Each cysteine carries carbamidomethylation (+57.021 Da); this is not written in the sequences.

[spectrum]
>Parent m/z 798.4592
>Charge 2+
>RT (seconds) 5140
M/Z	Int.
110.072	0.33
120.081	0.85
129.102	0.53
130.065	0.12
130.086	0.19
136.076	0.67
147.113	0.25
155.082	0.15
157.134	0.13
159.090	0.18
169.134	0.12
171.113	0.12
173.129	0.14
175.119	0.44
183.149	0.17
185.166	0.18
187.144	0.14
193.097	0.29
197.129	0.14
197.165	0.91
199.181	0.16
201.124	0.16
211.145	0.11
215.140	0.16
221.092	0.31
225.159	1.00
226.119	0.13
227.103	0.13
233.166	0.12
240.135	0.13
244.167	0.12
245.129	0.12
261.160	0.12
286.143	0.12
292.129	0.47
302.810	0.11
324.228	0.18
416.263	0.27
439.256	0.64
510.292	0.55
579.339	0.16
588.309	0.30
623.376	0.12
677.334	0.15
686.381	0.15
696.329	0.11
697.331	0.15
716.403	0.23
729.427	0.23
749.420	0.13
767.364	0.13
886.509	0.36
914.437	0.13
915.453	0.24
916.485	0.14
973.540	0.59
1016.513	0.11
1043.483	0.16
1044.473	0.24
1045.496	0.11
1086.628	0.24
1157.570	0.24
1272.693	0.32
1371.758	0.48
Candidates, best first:
1. (+26)-VVVDALSGLKGDLAGR | good
Mods: an acetaldehyde adduct on the N-terminus
Calculated monoisotopic mass: 1594.9043 Da
Mass error: -0.3 ppm
Bond coverage: 10 of 15
Organism: Mus musculus
Observed mass: 1594.904 Da
Order taken from the database: V1-V2, G8-L9, G11-D12, L13-G15
Identified fragments: y1 (175.119); y4 (416.263); y6 (588.309); y7 (716.403); y9 (886.509); y10 (973.540); y11 (1086.628); y12²⁺ (579.339); y13 (1272.693); y14 (1371.758); y14²⁺ (686.381); b2 (225.159); b3 (324.228); b4 (439.256); b5 (510.292); b6 (623.376); b8-H2O (749.420); a2 (197.165); GL internal (171.113); LS-CO internal (173.129); LS internal (201.124)

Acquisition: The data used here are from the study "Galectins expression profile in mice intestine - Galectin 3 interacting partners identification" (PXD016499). The sample derives from Mus musculus. Experimental condition: strain: C57BL/6; material: jejunum enterocytes. The protein sample was treated with trypsin for digestion. Fragmentation type: HCD.